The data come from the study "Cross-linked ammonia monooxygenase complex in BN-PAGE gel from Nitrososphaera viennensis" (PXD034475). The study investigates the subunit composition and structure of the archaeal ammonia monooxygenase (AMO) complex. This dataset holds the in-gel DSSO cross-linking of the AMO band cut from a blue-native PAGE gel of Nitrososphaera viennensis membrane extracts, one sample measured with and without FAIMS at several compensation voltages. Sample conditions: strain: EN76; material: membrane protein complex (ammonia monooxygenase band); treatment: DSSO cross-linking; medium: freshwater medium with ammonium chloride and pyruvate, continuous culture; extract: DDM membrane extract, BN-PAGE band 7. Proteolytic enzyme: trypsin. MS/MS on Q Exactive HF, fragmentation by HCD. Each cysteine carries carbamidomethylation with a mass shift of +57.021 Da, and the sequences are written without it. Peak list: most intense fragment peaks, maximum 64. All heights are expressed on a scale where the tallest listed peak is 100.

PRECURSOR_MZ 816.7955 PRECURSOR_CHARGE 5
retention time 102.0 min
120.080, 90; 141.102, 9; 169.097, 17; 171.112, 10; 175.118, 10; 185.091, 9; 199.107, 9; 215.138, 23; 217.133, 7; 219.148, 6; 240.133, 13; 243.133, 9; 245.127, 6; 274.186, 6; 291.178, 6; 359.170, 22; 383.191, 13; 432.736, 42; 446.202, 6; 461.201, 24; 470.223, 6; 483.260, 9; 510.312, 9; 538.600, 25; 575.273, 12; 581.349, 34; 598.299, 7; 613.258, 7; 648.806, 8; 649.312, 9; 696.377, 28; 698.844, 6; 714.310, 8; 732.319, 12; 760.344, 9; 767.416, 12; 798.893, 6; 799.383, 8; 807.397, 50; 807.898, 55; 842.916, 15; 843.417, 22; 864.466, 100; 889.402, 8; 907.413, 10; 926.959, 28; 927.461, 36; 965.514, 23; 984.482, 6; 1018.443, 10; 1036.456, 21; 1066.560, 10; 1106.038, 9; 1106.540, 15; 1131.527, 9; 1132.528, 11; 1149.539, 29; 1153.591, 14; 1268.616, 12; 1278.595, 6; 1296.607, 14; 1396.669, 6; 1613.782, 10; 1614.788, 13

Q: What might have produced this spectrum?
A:
1. EIGTSSGQFELFVTTANSPFNPAAPTFDSTTPAN[+0.9840]AHVVR [confident]

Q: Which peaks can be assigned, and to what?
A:
120.080: immonium F
141.102: internal PA-CO
169.097: internal PA
171.112: internal IG
175.118: y1
185.091: internal SP
199.107: internal PT
215.138: a2
217.133: internal PF-CO
240.133: internal PAA
243.133: b2
245.127: internal PF
274.186: y2
291.178: y5²⁺
359.170: internal PFN
383.191: b4-H2O
432.736: y8²⁺
446.202: internal NSPF
461.201: internal PTFD
470.223: b5-H2O
483.260: y9²⁺
510.312: y4
538.600: y15³⁺
581.349: y5
598.299: internal PFNPAA
696.377: y6
760.344: b8
767.416: y7
807.397: y15²⁺
807.898: y15²⁺ iso1
842.916: y16²⁺
843.417: y16²⁺ iso1
864.466: y8
889.402: b9-H2O
907.413: b9
926.959: y18²⁺
927.461: y18²⁺ iso1
965.514: y9
1018.443: b10-H2O
1036.456: b10
1066.560: y10
1106.038: y21²⁺
1106.540: y21²⁺ iso1
1131.527: b11-H2O
1132.528: b11-H2O iso1
1149.539: b11
1153.591: y11
1268.616: y12
1278.595: b12-H2O
1296.607: b12
1613.782: y15
1614.788: y15 iso1

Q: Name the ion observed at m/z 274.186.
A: At m/z 274.186 the ion is y2, which denotes the last 2 residues (VR), charge 1+.

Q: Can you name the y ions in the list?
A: y1, y2, y4, y5, y6, y7, y8, y9, y10, y11, y12, y15, y16, y18 and y21.

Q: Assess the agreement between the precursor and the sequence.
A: Theory gives m/z 816.7982; the error is then -3.4 ppm.

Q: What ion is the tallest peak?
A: m/z: 864.466 | Ion: y8 | Description: the last 8 residues (PANAHVVR), charge 1+